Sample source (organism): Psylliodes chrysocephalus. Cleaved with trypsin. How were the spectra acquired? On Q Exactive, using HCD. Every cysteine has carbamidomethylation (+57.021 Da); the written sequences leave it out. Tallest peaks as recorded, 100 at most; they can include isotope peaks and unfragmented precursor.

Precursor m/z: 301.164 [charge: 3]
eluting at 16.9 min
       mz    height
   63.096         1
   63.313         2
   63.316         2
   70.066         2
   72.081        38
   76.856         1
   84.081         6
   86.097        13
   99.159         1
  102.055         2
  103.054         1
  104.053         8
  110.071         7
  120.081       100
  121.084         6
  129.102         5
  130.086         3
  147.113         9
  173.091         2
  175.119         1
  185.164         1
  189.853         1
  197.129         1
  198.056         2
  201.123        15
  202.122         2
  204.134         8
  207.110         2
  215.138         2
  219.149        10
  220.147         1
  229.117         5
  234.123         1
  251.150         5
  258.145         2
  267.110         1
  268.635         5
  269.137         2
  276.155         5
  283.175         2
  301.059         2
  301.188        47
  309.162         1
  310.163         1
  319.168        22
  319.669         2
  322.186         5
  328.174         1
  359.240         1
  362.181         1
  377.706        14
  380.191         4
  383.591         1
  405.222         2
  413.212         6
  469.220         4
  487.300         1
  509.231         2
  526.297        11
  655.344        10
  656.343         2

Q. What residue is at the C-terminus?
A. K, lysine.

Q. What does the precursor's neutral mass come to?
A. That works out to 900.470 Da: (m/z − 1.00728) × 3.

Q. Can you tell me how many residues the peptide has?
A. A total of 7 residues.

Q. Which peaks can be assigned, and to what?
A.
y1 +K: 147.113
y2 +E: 276.155
y3 +H: 413.212
y3++: 207.110
y4 +L: 526.297
y5 +E: 655.344
y5++: 328.174
y6++ +V: 377.706
y1-H2O: 129.102
y1-NH3: 130.086
y2-H2O: 258.145
y5-H2O++: 319.168
a2: 219.149
internal VE-CO: 201.123
internal VE: 229.117
internal LH: 251.150
internal HE: 267.110
internal ELH-H2O: 362.181
internal ELH: 380.191
internal ELHE: 509.231
imm. V: 72.081
imm. K-NH3: 84.081
imm. L/I: 86.097
imm. E: 102.055
imm. H: 110.071
imm. F: 120.081
imm. F isotope: 121.084
y5-H2O++ isotope: 319.669
y5 isotope: 656.343

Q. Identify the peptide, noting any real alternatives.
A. FVELHEK
Certainty: almost certain, 98%